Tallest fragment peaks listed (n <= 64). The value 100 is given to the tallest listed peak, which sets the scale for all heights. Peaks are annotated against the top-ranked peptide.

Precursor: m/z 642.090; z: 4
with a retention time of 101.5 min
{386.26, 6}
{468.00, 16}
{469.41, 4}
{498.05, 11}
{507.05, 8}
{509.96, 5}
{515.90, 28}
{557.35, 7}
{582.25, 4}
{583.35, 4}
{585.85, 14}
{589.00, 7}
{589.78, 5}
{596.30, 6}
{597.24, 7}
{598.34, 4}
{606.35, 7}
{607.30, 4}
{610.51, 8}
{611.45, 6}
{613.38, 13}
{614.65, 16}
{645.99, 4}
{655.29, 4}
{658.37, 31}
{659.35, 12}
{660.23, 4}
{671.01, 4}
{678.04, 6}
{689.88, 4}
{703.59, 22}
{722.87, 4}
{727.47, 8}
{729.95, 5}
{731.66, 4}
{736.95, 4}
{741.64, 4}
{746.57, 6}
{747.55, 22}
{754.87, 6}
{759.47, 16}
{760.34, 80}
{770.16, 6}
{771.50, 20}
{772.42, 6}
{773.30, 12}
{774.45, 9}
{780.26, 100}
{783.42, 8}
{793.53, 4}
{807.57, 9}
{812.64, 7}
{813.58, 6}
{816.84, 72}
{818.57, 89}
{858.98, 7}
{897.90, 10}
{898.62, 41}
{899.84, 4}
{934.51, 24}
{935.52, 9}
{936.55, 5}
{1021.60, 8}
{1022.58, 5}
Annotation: 557.35 is y4, 658.37 is y5, 771.50 is y6, 934.51 is y7, 468.00 is y7++, 773.30 is y12++, 515.90 is y12+++, 858.98 is y14++, 818.57 is y20+++, 1021.60 is b9, 703.59 is b12++, 760.34 is b13++, 507.05 is b13+++, 816.84 is b14++, 897.90 is b15++, 613.38 is b5-H2O, 807.57 is b14-H2O++ or b20+++, 659.35 is y5 13C, 772.42 is y6 13C, 935.52 is y7 13C, 1022.58 is b9 13C
Putative peptide: IDVFRFAGDNRNLIYITC(cam)HLK - firm, 99%
PTMs: carbamidomethylation on C18
Formula: C116H181N33O31S
Share of listed intensity explained: 54%
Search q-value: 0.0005
Organism: Gallus gallus
Neutral mass: 2564.331 Da

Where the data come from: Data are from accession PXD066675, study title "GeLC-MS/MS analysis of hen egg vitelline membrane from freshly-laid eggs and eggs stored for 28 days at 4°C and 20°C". Species sampled: Gallus gallus. Sample details: strain: Lohmann Tradition laying hens; material: egg vitelline membrane; time: 28 days storage; treatment: storage at 4 °C. The proteins underwent trypsin digestion. Spectrometer: LTQ Orbitrap Velos. Low-resolution MS/MS; allow 0.5 m/z on fragment masses.